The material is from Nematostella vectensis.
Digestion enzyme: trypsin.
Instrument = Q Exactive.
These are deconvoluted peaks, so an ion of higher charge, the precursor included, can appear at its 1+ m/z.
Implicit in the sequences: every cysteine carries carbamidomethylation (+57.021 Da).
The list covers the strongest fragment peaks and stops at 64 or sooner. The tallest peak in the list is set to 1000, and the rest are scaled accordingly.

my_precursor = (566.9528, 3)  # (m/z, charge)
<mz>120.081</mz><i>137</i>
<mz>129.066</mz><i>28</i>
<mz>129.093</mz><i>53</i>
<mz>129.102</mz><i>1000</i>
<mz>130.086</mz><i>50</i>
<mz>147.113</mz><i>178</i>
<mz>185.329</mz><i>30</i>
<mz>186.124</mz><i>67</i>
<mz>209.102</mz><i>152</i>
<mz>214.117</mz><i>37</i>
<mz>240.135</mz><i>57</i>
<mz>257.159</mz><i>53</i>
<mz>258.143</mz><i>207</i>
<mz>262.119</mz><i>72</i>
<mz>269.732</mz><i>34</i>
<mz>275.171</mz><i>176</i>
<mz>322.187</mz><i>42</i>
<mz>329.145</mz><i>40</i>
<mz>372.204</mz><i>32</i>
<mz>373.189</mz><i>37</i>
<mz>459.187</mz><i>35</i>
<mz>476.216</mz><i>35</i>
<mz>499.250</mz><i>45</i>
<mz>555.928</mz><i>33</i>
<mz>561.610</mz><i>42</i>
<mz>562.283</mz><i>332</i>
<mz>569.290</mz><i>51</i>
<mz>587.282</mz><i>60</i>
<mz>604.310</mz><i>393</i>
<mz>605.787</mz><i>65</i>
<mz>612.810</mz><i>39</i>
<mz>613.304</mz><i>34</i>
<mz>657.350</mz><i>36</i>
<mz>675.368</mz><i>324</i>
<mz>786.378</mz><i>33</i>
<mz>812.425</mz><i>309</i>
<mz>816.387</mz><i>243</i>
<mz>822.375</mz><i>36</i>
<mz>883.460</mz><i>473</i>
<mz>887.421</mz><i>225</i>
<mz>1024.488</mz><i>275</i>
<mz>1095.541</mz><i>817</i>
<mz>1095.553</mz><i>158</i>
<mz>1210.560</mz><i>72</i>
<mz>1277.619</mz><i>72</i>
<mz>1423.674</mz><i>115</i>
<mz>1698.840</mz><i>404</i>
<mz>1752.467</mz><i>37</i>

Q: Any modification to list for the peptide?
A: The answer is no.

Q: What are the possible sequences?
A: KFNVDPDAHLSAEQK (99%)

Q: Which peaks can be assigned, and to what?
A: 147.113 y1, 275.171 y2, 562.283 y5, 675.368 y6, 812.425 y7, 883.460 y8, 1095.541 y10, 1210.560 y11, 605.787 y11 2+, 1423.674 y13, 604.310 b5, 816.387 b7, 887.421 b8, 1024.488 b9, 569.290 b10 2+, 612.810 b11 2+, 129.102 y1-H2O, 130.086 y1-NH3, 257.159 y2-H2O, 258.143 y2-NH3, 657.350 y6-H2O, 372.204 b3-H2O, 373.189 b3-NH3, 587.282 b5-NH3, 1277.619 b12-H2O, 1698.840 precursor, 186.124 internal NV-CO, 209.102 internal AH, 214.117 internal NV, 262.119 internal FN, 322.187 internal AHL, 329.145 internal NVD, 476.216 internal FNVD, 120.081 imm. F

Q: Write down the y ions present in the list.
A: y1, y2, y5, y6, y7, y8, y10, y11 and y13.

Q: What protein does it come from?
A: Failed axon connections homolog (NEMVEDRAFT_v1g98829, A7RZI7), residues 71 to 85.